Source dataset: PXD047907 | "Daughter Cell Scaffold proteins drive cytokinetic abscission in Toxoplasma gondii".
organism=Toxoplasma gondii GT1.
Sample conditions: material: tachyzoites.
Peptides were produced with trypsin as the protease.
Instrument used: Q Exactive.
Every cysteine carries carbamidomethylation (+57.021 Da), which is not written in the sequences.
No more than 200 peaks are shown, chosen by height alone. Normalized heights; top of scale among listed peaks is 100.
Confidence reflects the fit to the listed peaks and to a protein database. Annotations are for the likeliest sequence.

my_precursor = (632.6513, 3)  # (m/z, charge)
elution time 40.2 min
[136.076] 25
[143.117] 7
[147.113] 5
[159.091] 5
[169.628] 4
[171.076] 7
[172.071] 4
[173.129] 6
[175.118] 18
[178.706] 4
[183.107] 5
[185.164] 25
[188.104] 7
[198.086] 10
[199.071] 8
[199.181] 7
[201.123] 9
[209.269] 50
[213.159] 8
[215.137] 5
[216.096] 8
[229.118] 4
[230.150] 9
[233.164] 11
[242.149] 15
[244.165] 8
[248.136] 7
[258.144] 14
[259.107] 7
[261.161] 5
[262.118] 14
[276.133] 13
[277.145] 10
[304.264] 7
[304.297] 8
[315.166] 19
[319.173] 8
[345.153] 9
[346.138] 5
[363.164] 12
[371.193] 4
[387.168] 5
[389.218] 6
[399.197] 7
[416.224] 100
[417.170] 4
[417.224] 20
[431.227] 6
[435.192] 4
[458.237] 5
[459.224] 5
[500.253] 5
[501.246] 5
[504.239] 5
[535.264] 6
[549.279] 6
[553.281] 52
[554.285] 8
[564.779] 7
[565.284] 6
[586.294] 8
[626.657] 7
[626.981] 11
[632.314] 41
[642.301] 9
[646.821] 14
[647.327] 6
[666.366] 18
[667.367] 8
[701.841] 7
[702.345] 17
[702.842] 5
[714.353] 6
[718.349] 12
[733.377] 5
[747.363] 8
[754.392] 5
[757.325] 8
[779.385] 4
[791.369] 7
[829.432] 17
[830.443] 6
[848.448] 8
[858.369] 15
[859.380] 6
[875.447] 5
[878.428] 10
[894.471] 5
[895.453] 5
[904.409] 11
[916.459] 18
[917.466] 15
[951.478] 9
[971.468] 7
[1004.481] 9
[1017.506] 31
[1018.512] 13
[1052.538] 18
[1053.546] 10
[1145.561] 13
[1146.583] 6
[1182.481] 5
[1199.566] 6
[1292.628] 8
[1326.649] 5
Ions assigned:
175.118 → y1
319.173 → y3
416.224 → y4
553.281 → y5
277.145 → y5^2
666.366 → y6
829.432 → y7
916.459 → y8
1017.506 → y9
1145.561 → y10
1292.628 → y11
646.821 → y11^2
216.096 → b2
363.164 → b3
399.197 → y4-NH3
535.264 → y5-H2O
500.253 → y9-H2O^2
564.779 → y10-NH3^2
701.841 → y12-H2O^2
702.345 → y12-NH3^2
875.447 → y15-H2O^2
198.086 → b2-H2O
199.071 → b2-NH3
345.153 → b3-H2O
346.138 → b3-NH3
458.237 → b4-H2O
459.224 → b4-NH3
586.294 → b5-H2O
1326.649 → b11-NH3
188.104 → a2
626.981 → precursor-NH3^3
233.164 → int. FL-CO
242.149 → int. LQ
248.136 → int. QF-CO
261.161 → int. FL
276.133 → int. QF
389.218 → int. FLQ
501.246 → int. SYLH
136.076 → immonium Y
417.224 → y4 M+1
554.285 → y5 M+1
565.284 → y10-NH3^2 M+1
647.327 → y11^2 M+1
667.367 → y6 M+1
702.842 → y12-NH3^2 M+1
830.443 → y7 M+1
917.466 → y8 M+1
1018.512 → y9 M+1
Proposed sequence: QSFLQFQTSYLHPSGR
Confidence in the match: 0.99
Mods: none
Molecular formula: C86H126N24O25
Explained intensity: 55%
Species: Toxoplasma gondii